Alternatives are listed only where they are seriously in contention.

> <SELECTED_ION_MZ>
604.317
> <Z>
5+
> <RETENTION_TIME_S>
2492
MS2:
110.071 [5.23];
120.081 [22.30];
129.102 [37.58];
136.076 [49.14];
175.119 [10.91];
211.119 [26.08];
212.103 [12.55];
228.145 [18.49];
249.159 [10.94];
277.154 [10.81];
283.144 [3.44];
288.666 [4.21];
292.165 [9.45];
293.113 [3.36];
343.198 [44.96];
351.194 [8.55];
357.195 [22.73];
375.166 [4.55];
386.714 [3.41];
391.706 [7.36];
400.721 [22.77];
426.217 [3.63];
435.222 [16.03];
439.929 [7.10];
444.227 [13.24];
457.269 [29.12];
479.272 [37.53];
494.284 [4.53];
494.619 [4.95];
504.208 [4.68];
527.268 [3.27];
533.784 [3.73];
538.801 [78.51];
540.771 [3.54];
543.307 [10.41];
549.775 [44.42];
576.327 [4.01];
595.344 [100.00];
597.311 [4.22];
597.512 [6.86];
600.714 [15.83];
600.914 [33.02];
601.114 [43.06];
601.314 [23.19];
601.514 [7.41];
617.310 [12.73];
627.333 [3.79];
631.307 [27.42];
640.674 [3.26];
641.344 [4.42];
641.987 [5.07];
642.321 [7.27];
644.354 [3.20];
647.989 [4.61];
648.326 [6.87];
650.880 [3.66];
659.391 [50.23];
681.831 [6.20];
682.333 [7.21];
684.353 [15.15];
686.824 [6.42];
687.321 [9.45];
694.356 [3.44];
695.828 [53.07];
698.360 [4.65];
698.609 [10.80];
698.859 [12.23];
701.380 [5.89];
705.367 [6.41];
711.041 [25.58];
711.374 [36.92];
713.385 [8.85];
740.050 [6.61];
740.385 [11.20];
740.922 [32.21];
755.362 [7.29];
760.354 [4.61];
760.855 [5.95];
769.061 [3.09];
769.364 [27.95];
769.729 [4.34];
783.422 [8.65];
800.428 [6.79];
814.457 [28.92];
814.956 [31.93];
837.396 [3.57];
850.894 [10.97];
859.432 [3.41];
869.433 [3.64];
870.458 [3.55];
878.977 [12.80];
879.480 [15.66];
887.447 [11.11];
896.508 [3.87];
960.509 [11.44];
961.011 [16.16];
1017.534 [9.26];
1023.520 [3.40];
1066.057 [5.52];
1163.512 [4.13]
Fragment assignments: 175.119 = y1 | 644.354 = y6 | 701.380 = y7 | 351.194 = y7++ | 457.269 = y9++ | 538.801 = y10++ | 595.344 = y11++ | 659.391 = y12++ | 439.929 = y12+++ | 740.922 = y13++ | 494.284 = y13+++ | 814.457 = y14++ | 543.307 = y14+++ | 878.977 = y15++ | 960.509 = y16++ | 640.674 = y16+++ | 1017.534 = y17++ | 1066.057 = y18++ | 711.041 = y18+++ | 769.061 = y20+++ | 228.145 = b2 | 479.272 = b5 | 576.327 = b6 | 288.666 = b6++ | 713.385 = b7 | 357.195 = b7++ | 887.447 = b9 | 444.227 = b9++ | 549.775 = b11++ | 631.307 = b12++ | 695.828 = b13++ | 769.364 = b14++ | 850.894 = b15++ | 647.989 = b17+++ | 627.333 = y6-NH3 | 684.353 = y7-NH3 | 783.422 = y8-NH3 | 896.508 = y9-NH3 | 650.880 = y12-NH3++ | 870.458 = y15-NH3++ | 211.119 = b2-NH3 | 391.706 = b8-H2O++ | 869.433 = b9-H2O | 435.222 = b9-H2O++ | 540.771 = b11-H2O++ | 686.824 = b13-H2O++ | 687.321 = b13-NH3++ | 760.354 = b14-H2O++ | 760.855 = b14-NH3++ | 600.714 = precursor-H2O^5 | 600.914 = precursor-NH3^5 | 212.103 = int. PN | 249.159 = int. LY-CO | 277.154 = int. LY | 292.165 = int. YK | 293.113 = int. YE | 375.166 = int. PNY | 504.208 = int. PNYE | 110.071 = imm(H) | 120.081 = imm(F) | 136.076 = imm(Y) | 494.619 = y13+++ 13C | 601.114 = precursor-NH3^5 13C | 601.314 = precursor-NH3^5 13C2 | 601.514 = precursor-NH3^5 13C3 | 648.326 = b17+++ 13C | 711.374 = y18+++ 13C | 814.956 = y14++ 13C | 879.480 = y15++ 13C | 961.011 = y16++ 13C
Sequence: ARPPGPHSSPNYEFYKLYLVGGAQGRR - 99%
PTMs: none
Molecular formula: C137H205N41O37
Organism: Homo sapiens
Precursor neutral mass: 3016.549 Da

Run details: Species of origin: Homo sapiens. The proteins had been digested by trypsin. Frag. method: HCD.